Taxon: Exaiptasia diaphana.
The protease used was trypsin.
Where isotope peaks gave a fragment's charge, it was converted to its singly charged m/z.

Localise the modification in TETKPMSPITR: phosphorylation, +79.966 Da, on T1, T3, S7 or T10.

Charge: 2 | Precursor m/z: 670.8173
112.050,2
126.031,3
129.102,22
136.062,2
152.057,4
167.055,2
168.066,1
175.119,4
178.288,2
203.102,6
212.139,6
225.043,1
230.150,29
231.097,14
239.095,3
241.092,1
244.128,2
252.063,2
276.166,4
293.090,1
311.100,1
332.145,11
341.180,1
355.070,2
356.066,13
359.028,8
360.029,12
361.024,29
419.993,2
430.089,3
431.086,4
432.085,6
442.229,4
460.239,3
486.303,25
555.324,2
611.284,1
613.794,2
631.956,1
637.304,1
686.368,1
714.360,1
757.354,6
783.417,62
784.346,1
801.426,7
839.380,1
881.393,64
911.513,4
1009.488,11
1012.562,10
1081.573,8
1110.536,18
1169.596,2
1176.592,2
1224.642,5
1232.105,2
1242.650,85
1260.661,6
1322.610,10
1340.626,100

Compatible with y2 at 276.166 and y4 at 486.303: S7. Not compatible: T10. Evidence: b3 at 332.145, y7 at 881.393 and y8 at 1009.488. Fits S7. Does not fit T3. S7 fits b2 at 231.097, y7 at 881.393 and y9 at 1110.536; the alternative, T1, fails to. The modification sits at S7, so the peptide is TETKPMS[+79.9663]PITR.

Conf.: 0.99
Labelled peaks:
y1 +R 175.119
y2 +T 276.166
y4 +PI 486.303
y6 +MS[+79.9663] 784.346
y7 +P 881.393
y8 +K 1009.488
y9 +T 1110.536
b2 +TE 231.097
b3 +T 332.145
b4 +K 460.239
y5-H3PO4 555.324
y6-H3PO4 686.368
y7-H3PO4 783.417
y8-H3PO4 911.513
y9-H3PO4 1012.562
y10-H2O^2 611.284
b4-H2O 442.229
b7-H3PO4 757.354
a2 203.102
p 1340.626